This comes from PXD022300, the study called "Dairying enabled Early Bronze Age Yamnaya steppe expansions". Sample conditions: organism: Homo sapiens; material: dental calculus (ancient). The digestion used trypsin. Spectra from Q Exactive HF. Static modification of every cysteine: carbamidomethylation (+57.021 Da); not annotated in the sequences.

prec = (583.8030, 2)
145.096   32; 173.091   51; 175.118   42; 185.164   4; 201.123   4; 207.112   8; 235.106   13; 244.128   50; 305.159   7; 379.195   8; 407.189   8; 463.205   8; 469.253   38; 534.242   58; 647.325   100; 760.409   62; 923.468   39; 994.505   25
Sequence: TAAYIIACQR
Chance of being right: 0.99
Formula: C50H83N15O15S | Bond coverage: 7 of 9 | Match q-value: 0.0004 | Measured neutral mass: 1165.591 Da | Order not fixed by the main ion series: T1-A2, C8-Q9
Fragment matches:
mz,ion
145.096,a(2)
173.091,b(2)
175.118,y(1)
207.112,internal AY-28
235.106,internal AY
244.128,b(3)
379.195,a(4)
407.189,b(4)
463.205,y(3)
534.242,y(4)
647.325,y(5)
760.409,y(6)
923.468,y(7)
994.505,y(8)